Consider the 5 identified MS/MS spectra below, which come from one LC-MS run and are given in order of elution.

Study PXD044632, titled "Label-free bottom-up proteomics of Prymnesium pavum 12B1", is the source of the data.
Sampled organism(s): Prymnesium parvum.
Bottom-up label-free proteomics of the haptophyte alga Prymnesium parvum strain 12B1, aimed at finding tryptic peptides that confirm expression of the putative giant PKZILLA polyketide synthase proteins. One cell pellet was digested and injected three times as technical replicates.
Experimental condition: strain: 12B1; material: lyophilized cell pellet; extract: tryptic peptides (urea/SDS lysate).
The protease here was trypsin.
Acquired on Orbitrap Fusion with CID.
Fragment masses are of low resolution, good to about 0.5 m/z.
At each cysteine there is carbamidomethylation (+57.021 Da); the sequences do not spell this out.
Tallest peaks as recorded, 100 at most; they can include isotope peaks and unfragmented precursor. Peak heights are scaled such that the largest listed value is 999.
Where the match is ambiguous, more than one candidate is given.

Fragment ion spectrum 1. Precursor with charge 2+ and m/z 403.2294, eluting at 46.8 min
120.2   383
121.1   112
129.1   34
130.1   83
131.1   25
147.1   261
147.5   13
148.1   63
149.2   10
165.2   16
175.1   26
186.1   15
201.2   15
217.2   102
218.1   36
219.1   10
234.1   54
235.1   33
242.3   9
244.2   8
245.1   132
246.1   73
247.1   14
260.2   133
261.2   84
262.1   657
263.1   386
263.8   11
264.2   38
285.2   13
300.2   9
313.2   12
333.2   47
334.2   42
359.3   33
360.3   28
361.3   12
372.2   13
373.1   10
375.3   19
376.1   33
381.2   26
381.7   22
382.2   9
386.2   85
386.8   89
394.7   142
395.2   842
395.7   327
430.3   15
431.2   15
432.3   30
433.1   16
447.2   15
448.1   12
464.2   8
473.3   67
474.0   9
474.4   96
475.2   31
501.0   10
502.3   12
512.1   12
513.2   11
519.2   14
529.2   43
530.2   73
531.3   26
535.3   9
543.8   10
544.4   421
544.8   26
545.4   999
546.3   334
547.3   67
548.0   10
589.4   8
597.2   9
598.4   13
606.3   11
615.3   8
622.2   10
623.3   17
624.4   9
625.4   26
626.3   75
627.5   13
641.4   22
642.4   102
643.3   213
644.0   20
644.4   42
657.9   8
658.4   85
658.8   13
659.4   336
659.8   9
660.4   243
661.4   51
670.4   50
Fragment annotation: y1+ at 147.1, y2+ at 260.2, y3+ at 359.3, y4+ at 473.3, y5+ at 544.4, y6+ at 658.4, b2+ at 262.1, b3+ at 333.2, b6+ at 659.4, y1-H2O+ at 129.1, y1-NH3+ at 130.1, b2-NH3+ at 245.1, b5-NH3+ at 529.2, b6-NH3+ at 642.4, a2+ at 234.1, precursor-NH3++ at 395.2
Sequences that fit:
  FNANVLK (prob. 99%)
Modifications: none; Calculated monoisotopic mass: 804.4494 Da; Explained intensity: 40%; Organism: Prymnesium parvum; Measured neutral mass: 804.444 Da; Order not fixed by the main ion series: none

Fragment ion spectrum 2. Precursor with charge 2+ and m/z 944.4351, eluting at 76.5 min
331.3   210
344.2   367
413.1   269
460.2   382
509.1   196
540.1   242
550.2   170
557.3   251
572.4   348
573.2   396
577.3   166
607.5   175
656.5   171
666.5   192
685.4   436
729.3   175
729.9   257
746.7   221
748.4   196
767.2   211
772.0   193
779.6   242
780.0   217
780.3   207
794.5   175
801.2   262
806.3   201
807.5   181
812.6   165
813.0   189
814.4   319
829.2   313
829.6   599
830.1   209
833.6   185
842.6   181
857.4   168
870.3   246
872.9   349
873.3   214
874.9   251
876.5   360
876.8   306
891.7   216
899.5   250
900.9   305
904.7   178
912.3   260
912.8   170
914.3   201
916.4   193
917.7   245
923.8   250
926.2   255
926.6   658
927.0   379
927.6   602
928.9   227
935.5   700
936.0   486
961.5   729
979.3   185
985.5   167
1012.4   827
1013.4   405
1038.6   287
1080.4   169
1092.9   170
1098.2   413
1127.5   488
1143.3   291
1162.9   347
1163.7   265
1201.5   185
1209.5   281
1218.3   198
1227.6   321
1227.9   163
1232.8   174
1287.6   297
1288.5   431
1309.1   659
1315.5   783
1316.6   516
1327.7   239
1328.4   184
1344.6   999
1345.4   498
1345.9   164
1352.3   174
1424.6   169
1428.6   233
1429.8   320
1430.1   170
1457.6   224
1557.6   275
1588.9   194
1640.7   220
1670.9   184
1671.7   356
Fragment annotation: y3+ at 331.3, y4+ at 460.2, y5+ at 573.2, y8+ at 876.5, y9+ at 1013.4, y10+ at 1127.5, y11+ at 1287.6, y12+ at 1344.6, y13+ at 1457.6, y13++ at 729.3, y15++ at 829.6, b9+ at 1012.4, b10+ at 1143.3, b10++ at 572.4, b12+ at 1315.5, b13+ at 1428.6, b14+ at 1557.6, b4-H2O+ at 413.1, b8-H2O+ at 857.4, precursor-H2O++ at 935.5, b12+ isotope at 1316.6, y12+ isotope at 1345.4
Sequences that fit:
  VMAEIGCNHMGDLEIAK (prob. 99%)
Modifications: only the fixed ones; Calculated monoisotopic mass: 1886.8689 Da; Explained intensity: 32%; Organism: Prymnesium parvum; Measured neutral mass: 1886.856 Da; Order not fixed by the main ion series: V1-M2, A3-E4, G11-D12, I15-K17

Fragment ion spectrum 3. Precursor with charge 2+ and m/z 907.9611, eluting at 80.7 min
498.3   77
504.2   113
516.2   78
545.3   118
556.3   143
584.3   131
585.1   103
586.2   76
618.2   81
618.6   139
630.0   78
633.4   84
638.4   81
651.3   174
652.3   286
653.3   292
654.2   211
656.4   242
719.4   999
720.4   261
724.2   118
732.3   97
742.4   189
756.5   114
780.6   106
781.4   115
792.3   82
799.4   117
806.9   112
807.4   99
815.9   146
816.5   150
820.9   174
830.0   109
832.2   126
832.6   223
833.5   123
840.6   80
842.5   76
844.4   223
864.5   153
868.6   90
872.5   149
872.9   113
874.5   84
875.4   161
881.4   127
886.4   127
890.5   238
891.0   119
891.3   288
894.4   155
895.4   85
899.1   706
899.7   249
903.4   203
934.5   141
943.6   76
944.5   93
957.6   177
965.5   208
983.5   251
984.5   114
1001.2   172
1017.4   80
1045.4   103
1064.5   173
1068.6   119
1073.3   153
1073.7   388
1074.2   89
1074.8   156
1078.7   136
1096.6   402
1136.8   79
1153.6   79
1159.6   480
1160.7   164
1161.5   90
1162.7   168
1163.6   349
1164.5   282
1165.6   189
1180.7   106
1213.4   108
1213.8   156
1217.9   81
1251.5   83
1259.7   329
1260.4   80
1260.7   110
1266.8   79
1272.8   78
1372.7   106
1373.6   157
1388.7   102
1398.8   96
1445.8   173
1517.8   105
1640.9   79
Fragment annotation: y4+ at 504.2, y6+ at 719.4, y7+ at 832.6, y8+ at 903.4, y10+ at 1073.7, y12+ at 1259.7, y13+ at 1388.7, y14+ at 1445.8, y17++ at 815.9, b7+ at 556.3, b9+ at 742.4, b10+ at 799.4, b12+ at 983.5, b13+ at 1096.6, b16+ at 1398.8, b18+ at 1640.9, b10-H2O+ at 781.4, b11-H2O+ at 894.4, b12-H2O+ at 965.5, b13-H2O+ at 1078.7, precursor-H2O++ at 899.1, y6+ isotope at 720.4, y7+ isotope at 833.5, b11-H2O+ isotope at 895.4, b12+ isotope at 984.5
Sequences that fit:
  ALGGAGEGEGLAITNSELR (prob. 99%)
Modifications: none; Calculated monoisotopic mass: 1813.9170 Da; Explained intensity: 36%; Organism: Prymnesium parvum; Measured neutral mass: 1813.908 Da; Order not fixed by the main ion series: A1-L2, G3-A5, G8-E9, T14-N15, E17-L18

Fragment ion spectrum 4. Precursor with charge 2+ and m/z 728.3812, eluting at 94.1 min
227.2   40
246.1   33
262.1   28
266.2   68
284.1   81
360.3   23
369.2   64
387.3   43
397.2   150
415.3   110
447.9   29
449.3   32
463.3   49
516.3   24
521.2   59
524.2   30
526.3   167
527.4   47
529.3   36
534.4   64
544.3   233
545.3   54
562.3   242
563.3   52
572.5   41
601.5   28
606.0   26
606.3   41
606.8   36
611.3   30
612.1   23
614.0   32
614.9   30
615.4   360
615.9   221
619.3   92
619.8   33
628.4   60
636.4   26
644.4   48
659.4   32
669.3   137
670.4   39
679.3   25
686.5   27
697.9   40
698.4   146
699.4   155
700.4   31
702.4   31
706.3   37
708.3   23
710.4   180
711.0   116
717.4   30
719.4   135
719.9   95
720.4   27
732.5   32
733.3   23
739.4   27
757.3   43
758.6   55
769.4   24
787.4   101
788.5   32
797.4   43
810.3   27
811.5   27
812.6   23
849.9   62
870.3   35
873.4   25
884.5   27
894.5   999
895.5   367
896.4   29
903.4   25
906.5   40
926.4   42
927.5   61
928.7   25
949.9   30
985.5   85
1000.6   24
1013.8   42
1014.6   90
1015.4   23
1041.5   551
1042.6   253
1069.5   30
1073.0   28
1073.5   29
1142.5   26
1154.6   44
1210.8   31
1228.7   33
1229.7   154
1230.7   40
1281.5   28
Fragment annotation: y2+ at 262.1, y5+ at 669.3, y6+ at 797.4, y7+ at 894.5, y8+ at 1041.5, y9+ at 1154.6, b4+ at 415.3, b5+ at 562.3, b6+ at 659.4, b7+ at 787.4, b8+ at 884.5, b3-H2O+ at 284.1, b4-H2O+ at 397.2, b5-H2O+ at 544.3, b7-H2O+ at 769.4, a4+ at 387.3, a5+ at 534.4, precursor-H2O++ at 719.4, b5+ isotope at 563.3, y5+ isotope at 670.4, b7+ isotope at 788.5, y7+ isotope at 895.5, y8+ isotope at 1042.6
Sequences that fit:
  VTTIFPQPYFSR (prob. 99%)
Modifications: none; Calculated monoisotopic mass: 1454.7558 Da; Explained intensity: 48%; Measured neutral mass: 1454.748 Da; Order not fixed by the main ion series: V1-T3, Y9-F10, S11-R12

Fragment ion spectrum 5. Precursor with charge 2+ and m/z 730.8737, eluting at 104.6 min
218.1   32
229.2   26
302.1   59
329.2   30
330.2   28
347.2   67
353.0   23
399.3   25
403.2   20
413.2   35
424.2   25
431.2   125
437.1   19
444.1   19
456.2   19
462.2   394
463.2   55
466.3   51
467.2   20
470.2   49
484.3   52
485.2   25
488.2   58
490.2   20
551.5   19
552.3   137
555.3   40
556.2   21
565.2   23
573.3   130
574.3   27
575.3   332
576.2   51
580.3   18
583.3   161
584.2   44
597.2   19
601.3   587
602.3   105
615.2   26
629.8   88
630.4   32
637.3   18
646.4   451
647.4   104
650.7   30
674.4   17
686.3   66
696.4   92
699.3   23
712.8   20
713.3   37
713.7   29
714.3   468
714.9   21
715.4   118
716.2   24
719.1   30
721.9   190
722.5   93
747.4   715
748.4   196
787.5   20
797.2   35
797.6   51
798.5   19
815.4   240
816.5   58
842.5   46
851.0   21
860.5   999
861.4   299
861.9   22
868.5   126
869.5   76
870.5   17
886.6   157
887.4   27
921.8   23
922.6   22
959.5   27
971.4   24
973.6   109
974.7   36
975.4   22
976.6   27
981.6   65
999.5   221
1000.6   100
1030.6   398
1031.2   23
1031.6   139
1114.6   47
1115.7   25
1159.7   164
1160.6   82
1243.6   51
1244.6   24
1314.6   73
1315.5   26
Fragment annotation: y2+ at 218.1, y3+ at 347.2, y4+ at 462.2, y5+ at 575.3, y6+ at 646.4, y7+ at 747.4, y8+ at 860.5, y9+ at 973.6, y10+ at 1030.6, y11+ at 1159.7, y12++ at 629.8, b3+ at 302.1, b4+ at 431.2, b5+ at 488.2, b6+ at 601.3, b7+ at 714.3, b8+ at 815.4, b9+ at 886.6, b10+ at 999.5, b11+ at 1114.6, b12+ at 1243.6, b13+ at 1314.6, y3-H2O+ at 329.2, y8-H2O+ at 842.5, b4-H2O+ at 413.2, b5-H2O+ at 470.2, b6-H2O+ at 583.3, b7-H2O+ at 696.4, b9-H2O+ at 868.5, b10-H2O+ at 981.6, a6+ at 573.3, precursor-H2O++ at 721.9, y4+ isotope at 463.2, y5+ isotope at 576.2, b6-H2O+ isotope at 584.2, b6+ isotope at 602.3, y6+ isotope at 647.4, y7+ isotope at 748.4, b8+ isotope at 816.5, y8+ isotope at 861.4, b9-H2O+ isotope at 869.5, b9+ isotope at 887.4, y9+ isotope at 974.7, b10+ isotope at 1000.6, b11+ isotope at 1115.7, y11+ isotope at 1160.6, b12+ isotope at 1244.6, b13+ isotope at 1315.5
Sequences that fit:
  SDVEGILTAIDEAK (prob. 99%)
Modifications: none; Calculated monoisotopic mass: 1459.7406 Da; Explained intensity: 82%; Organism: Prymnesium parvum; Measured neutral mass: 1459.733 Da; Order not fixed by the main ion series: S1-D2